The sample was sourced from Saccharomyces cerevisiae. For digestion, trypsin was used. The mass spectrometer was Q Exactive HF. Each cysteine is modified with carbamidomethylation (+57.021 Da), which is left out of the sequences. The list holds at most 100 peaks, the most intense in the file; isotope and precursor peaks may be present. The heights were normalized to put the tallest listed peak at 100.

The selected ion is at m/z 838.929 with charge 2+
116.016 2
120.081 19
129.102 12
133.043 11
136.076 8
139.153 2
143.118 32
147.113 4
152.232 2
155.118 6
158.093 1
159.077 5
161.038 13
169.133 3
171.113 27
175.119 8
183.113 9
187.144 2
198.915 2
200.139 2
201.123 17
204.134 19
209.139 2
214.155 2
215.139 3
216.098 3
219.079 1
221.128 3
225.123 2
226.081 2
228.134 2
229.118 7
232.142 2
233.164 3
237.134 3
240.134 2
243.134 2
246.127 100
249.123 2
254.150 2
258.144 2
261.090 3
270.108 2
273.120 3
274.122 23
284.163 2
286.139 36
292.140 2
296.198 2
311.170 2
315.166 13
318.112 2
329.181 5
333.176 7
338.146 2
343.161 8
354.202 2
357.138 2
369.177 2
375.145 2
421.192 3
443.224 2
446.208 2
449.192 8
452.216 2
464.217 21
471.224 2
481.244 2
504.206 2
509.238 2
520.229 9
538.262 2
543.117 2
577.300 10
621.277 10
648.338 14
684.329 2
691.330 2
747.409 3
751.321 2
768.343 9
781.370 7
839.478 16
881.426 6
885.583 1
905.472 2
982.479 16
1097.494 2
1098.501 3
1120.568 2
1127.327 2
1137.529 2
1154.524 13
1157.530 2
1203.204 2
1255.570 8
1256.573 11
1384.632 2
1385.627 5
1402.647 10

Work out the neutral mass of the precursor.
1675.843 Da, i.e. (m/z − 1.00728) × 2.

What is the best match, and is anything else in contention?
GIDLGTTNSAVAIMEGK
Est. probability: 99%
Runners-up: none

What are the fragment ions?
286.14 -> b3 | 143.12 -> a2 | 171.11 -> b2 | 464.22 -> y4 | 204.13 -> y2 | 648.34 -> y6 | 315.17 -> y3-H2O | 129.10 -> y1-H2O | 577.30 -> y5 | 333.18 -> y3 | 329.18 -> int SAVA | 147.11 -> y1 | 747.41 -> y7 | 273.12 -> int NSA | 1120.57 -> y11 | 905.47 -> y9 | 446.21 -> y4-H2O | 258.14 -> a3 | 318.11 -> int MEG

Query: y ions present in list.
y1, y2, y3, y4, y5, y6, y7, y9 and y11.

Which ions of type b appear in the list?
b2 and b3.